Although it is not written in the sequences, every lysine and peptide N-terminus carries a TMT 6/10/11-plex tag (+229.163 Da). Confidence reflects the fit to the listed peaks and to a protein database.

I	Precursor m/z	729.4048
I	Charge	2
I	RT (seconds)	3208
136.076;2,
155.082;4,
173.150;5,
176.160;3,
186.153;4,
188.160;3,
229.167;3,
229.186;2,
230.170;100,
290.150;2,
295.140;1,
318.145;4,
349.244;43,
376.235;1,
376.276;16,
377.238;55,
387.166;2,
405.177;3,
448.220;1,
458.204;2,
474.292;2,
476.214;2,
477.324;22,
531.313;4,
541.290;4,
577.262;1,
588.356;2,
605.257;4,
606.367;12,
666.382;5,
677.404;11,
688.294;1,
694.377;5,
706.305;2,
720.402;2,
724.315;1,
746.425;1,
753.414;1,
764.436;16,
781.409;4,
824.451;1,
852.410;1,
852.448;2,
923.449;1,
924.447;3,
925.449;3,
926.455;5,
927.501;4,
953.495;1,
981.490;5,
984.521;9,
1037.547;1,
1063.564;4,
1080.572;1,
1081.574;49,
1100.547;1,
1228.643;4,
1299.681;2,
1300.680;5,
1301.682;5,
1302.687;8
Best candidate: FPGYSAETK
Reliability: 99%
Molecular formula: C62[13C]8H106N12[15N]2O19; Theoretical neutral mass: 1456.7968 Da; Mass error: -1.2 ppm; Explained intensity: 84%; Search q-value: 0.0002; Order taken from the database: none
Labelled peaks: 136.076 is imm Y, 155.082 is internal PG, 230.170 is whole tag, 318.145 is internal PGY, 349.244 is a1, 376.276 is y1, 377.238 is b1, 405.177 is internal PGYS, 474.292 is b2, 476.214 is internal PGYSA, 477.324 is y2, 531.313 is b3, 541.290 is y8++, 588.356 is y3-H2O, 605.257 is internal PGYSAE, 606.367 is y3, 666.382 is a4, 677.404 is y4, 694.377 is b4, 720.402 is precursor-H2O++, 746.425 is y5-H2O, 753.414 is a5, 764.436 is y5, 781.409 is b5, 824.451 is a6, 852.448 is b6, 927.501 is y6, 953.495 is a7, 981.490 is b7, 984.521 is y7, 1063.564 is y8-H2O, 1081.574 is y8

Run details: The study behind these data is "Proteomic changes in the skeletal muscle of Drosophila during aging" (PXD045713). Taxon: Drosophila melanogaster. Sample conditions: run type: fraction series; strain: w1118; material: thorax (skeletal muscle), male; mixed conditions: age 1 week and 8 weeks; fraction: 1. Enzyme: trypsin. Tandem mass spectra were obtained on Orbitrap Fusion by means of HCD fragmentation.